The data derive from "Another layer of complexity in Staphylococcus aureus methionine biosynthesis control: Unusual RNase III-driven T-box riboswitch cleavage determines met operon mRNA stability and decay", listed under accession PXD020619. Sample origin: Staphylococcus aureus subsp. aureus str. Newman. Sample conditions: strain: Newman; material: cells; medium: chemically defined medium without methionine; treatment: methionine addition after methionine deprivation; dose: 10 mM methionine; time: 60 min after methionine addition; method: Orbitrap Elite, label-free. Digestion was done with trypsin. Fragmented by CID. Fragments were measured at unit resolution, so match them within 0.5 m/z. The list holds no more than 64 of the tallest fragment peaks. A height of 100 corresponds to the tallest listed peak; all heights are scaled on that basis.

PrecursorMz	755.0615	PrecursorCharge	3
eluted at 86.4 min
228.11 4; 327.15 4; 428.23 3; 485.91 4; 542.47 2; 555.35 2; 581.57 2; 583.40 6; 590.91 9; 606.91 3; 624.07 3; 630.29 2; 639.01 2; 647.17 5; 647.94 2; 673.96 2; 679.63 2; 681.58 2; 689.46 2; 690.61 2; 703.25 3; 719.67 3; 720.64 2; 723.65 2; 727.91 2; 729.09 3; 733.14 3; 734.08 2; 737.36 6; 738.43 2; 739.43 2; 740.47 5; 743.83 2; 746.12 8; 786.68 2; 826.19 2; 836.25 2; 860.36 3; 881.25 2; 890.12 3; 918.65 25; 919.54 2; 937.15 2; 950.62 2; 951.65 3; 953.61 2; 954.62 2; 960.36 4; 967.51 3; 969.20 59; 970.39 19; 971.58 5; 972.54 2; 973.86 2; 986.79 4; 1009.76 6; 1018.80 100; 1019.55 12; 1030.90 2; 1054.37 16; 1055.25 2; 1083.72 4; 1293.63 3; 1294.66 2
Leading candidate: (cam)-VAVTGQM(ox)HGPELPNTIEVLGK
Match confidence: 0.75
Peaks accounted for:
228.11 4 <b2>; 327.15 4 <b3>; 428.23 3 <b4>; 485.91 4 <y9++>; 542.47 2 <y10++>; 555.35 2 <?>; 581.57 2 <?>; 583.40 6 <?>; 590.91 9 <b11++>; 606.91 3 <?>; 624.07 3 <?>; 630.29 2 <?>; 639.01 2 <?>; 647.17 5 <?>; 647.94 2 <?>; 673.96 2 <?>; 679.63 2 <?>; 681.58 2 <?>; 689.46 2 <?>; 690.61 2 <?>; 703.25 3 <?>; 719.67 3 <?>; 720.64 2 <?>; 723.65 2 <?>; 727.91 2 <?>; 729.09 3 <?>; 733.14 3 <?>; 734.08 2 <?>; 737.36 6 <?>; 738.43 2 <?>; 739.43 2 <?>; 740.47 5 <?>; 743.83 2 <?>; 746.12 8 <?>; 786.68 2 <?>; 826.19 2 <?>; 836.25 2 <?>; 860.36 3 <?>; 881.25 2 <?>; 890.12 3 <y16++>; 918.65 25 <y17++>; 919.54 2 <?>; 937.15 2 <?>; 950.62 2 <?>; 951.65 3 <?>; 953.61 2 <?>; 954.62 2 <?>; 960.36 4 <?>; 967.51 3 <?>; 969.20 59 <y18++>; 970.39 19 <?>; 971.58 5 <?>; 972.54 2 <?>; 973.86 2 <?>; 986.79 4 <?>; 1009.76 6 <?>; 1018.80 100 <y19++>; 1019.55 12 <?>; 1030.90 2 <?>; 1054.37 16 <y20++>; 1055.25 2 <?>; 1083.72 4 <y10>; 1293.63 3 <b12>; 1294.66 2 <b12 isotope>